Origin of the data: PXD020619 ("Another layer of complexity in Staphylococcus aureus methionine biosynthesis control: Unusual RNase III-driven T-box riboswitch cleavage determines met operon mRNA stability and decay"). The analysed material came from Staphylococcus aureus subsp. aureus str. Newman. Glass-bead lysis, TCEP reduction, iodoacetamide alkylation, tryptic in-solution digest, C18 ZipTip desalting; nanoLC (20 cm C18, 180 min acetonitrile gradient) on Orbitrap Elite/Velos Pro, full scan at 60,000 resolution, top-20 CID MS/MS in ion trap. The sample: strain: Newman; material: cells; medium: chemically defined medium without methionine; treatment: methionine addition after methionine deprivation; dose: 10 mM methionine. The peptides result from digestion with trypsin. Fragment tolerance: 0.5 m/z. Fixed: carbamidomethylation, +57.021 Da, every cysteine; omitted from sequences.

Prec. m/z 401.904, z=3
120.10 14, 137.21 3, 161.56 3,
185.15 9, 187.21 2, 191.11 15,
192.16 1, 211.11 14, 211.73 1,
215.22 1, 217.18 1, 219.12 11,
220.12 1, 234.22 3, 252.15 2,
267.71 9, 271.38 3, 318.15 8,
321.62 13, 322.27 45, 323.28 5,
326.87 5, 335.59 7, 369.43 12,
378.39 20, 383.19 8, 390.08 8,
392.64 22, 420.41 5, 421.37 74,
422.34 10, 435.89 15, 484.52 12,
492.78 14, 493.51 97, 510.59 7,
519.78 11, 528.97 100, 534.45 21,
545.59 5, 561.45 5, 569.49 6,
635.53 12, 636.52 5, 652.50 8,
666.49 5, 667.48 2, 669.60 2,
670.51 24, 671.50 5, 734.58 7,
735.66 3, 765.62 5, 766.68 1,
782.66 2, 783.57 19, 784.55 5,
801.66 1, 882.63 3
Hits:
1. FADK(+8.01)VTIVHR(+10.01), confident
Modified residues: a heavy SILAC label on K4 and a heavy SILAC label on R10
Elemental formula: C42[13C]12H88N10[15N]6O14
Monoisotopic mass: 1202.6891 Da
Bonds covered: 9 of 9
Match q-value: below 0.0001
Taxon: Staphylococcus aureus
Measured neutral mass: 1202.690 Da
Ion assignments: 185.15: y1; 322.27: y2; 421.37: y3; 534.45: y4; 267.71: y4^2+; 635.53: y5; 734.58: y6; 435.89: y7^2+; 493.51: y8^2+; 528.97: y9^2+; 219.12: b2; 569.49: b5; 670.51: b6; 783.57: b7; 392.64: b7^2+; 882.63: b8; 510.59: b9^2+; 484.52: y8-H2O^2+; 652.50: b6-H2O; 326.87: b6-H2O^2+; 765.62: b7-H2O; 120.10: imm(F); 422.34: y3 M+1; 636.52: y5 M+1; 671.50: b6 M+1; 735.66: y6 M+1; 766.68: b7-H2O M+1; 784.55: b7 M+1